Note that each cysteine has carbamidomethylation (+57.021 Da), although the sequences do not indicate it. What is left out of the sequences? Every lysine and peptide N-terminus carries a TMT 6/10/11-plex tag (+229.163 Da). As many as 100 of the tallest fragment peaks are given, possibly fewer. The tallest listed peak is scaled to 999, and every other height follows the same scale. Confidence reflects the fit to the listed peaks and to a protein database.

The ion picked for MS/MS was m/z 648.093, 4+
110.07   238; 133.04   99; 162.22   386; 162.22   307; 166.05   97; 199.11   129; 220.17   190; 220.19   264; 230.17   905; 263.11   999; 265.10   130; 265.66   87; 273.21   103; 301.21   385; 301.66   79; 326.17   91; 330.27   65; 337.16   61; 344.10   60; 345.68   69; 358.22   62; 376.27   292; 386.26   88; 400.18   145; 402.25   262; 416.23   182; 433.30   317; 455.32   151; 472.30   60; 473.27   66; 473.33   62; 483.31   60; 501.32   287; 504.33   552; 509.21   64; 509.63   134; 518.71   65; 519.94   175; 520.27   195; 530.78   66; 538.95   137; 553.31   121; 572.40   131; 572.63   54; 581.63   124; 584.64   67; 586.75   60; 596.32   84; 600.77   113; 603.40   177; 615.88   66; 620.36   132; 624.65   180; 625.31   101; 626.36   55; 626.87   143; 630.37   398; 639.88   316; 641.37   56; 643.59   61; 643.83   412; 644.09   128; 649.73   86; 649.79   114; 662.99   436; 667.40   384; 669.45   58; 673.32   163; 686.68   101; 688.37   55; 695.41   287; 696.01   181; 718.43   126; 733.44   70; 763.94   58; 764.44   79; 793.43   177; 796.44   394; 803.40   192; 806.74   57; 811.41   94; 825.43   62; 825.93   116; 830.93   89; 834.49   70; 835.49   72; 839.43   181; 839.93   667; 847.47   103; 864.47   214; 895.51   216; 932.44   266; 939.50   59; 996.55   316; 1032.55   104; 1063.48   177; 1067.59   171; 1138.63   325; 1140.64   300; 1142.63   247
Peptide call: EISEDEMHKGQEDVQK [firm, 99%]
Chemical formula: C101[13C]12H184N25[15N]3O38S
Intensity explained: 34%
Bonds covered: 13 of 15
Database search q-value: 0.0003
From protein: Ribosome-recycling factor (frr, A0A6P1ZM55)
Taxon: Oceanidesulfovibrio marinus
Annotation:
m/z 110.07: imm. H
m/z 230.17: tag ion
m/z 376.27: y1
m/z 472.30: b2
m/z 504.33: y2
m/z 509.63: y9^3
m/z 519.94: b9^3
m/z 520.27: b9^3 13C
m/z 538.95: b10^3
m/z 553.31: y10^3
m/z 581.63: b11^3
m/z 596.32: y11^3
m/z 600.77: b8^2
m/z 603.40: y3
m/z 624.65: b12^3
m/z 626.36: internal MHK
m/z 643.59: parent-18^4
m/z 643.83: parent-17^4
m/z 644.09: parent-17^4 13C
m/z 662.99: b13^3
m/z 688.37: b4
m/z 695.41: y8^2
m/z 696.01: b14^3
m/z 718.43: y4
m/z 763.94: y9^2
m/z 764.44: y9^2 13C
m/z 803.40: b5
m/z 847.47: y5
m/z 932.44: b6
m/z 1032.55: y7
m/z 1063.48: b7
Likely also present: ATVEYAGK/2 at m/z 648.88, with b2 402.25, y2 433.30, b3 501.32, b4 630.37, y4 667.40, b5 793.43, y5 796.44, b6 864.47, y6 895.51, y7 996.55

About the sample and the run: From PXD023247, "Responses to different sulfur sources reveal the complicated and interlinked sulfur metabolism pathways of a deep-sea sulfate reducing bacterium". The sample under study is from Oceanidesulfovibrio marinus. Sample conditions: run type: fraction series; strain: CS1; material: cells. Proteins were proteolysed with trypsin. Mass spectrometer Q Exactive Plus, fragmentation HCD.